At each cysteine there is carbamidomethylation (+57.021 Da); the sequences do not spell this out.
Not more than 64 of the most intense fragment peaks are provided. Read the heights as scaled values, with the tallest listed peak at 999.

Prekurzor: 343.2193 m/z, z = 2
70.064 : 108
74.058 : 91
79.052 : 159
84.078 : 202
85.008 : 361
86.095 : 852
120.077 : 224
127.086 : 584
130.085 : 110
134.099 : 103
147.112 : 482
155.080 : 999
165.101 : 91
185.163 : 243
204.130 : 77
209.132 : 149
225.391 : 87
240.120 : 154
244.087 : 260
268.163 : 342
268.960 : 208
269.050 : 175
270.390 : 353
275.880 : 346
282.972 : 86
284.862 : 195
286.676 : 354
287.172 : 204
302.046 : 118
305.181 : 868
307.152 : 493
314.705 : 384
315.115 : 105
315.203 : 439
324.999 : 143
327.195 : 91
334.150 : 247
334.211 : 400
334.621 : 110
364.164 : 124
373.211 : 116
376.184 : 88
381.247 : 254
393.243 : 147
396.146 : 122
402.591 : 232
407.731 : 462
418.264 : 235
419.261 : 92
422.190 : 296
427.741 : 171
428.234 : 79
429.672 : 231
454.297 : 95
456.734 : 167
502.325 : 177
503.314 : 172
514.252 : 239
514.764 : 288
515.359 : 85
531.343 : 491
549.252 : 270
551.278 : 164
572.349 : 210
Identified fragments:
mz,ion
147.112,y1 +K
204.130,y2 +G
305.181,y3 +T
418.264,y4 +L
531.343,y5 +L
314.705,y6++ +P
155.080,b2 +GP
268.163,b3 +L
381.247,b4 +L
130.085,y1-NH3
287.172,y3-H2O
127.086,a2
334.211,prec-H2O++
70.064,immonium P
74.058,immonium T
86.095,immonium L/I
Candidates:
#1 GPLLTGK (90%)
Modifications: none
Formula: C31H56N8O9
Calculated monoisotopic mass: 684.4170 Da
Intensity explained: 40%
Bonds covered: 6 of 6
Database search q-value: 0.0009
From protein: Protein EXORDIUM (L484_012732, W9RWH6)
Neutral mass: 684.424 Da

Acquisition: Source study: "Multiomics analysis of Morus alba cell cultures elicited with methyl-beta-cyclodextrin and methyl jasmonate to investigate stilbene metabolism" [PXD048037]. Taxon: Morus alba. Sample details: material: suspension culture cells; extract: total protein, phenol extraction, tryptic digest; time: 72 h. Protease: trypsin. For these measurements the instrument was 6550 iFunnel Q-TOF LC/MS and fragmentation was done by CID.